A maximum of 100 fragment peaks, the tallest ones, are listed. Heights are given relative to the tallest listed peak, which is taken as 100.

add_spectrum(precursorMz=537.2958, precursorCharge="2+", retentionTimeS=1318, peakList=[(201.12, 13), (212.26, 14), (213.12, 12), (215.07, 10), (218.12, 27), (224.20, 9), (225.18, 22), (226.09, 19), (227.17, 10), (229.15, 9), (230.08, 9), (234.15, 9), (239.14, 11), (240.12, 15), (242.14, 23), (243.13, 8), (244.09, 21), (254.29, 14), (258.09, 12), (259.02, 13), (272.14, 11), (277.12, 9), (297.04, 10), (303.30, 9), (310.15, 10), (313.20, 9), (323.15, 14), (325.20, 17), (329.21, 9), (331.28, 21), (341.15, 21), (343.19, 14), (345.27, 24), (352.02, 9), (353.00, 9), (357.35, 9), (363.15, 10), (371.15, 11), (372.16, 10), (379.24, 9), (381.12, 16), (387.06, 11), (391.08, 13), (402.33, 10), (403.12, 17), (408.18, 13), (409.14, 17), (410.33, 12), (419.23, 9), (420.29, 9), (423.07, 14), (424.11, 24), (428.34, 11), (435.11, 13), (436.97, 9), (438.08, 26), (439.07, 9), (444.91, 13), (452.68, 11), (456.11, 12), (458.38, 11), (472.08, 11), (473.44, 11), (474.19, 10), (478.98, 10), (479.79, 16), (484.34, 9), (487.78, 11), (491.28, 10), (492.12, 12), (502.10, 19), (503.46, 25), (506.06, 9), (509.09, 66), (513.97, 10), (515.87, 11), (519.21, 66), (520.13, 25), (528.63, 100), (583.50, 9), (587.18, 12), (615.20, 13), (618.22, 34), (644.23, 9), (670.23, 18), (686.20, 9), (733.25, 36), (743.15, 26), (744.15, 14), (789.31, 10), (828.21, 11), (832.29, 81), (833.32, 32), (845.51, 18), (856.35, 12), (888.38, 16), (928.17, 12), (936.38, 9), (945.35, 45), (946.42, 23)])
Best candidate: KLVDDGDIAK 0.99
Monoisotopic mass: 1072.5764 Da
Intensity explained: 29%
Cleavages seen: 5 of 9
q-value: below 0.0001
Organism: Bacillus subtilis
Residues the ladder does not order: D5-I8, A9-K10
Peak labels: 218.12 y2, 225.18 b2-NH3, 242.14 b2, 313.20 a3, 323.15 b3-H2O, 341.15 b3, 456.11 b4, 528.63 parent-H2O^2, 618.22 y6, 733.25 y7, 832.29 y8, 833.32 y8+i, 856.35 b8, 945.35 y9, 946.42 y9+i

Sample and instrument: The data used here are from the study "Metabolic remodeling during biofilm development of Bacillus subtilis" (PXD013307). organism=Bacillus subtilis subsp. subtilis NCIB 3610 = ATCC 6051 = DSM 10. Sample details: strain: NCIB 3610; material: pellicle biofilm cells; time: 32 h. Proteins were proteolysed with trypsin. The peptide ions were fragmented by HCD. Low-resolution MS/MS; allow 0.5 m/z on fragment masses.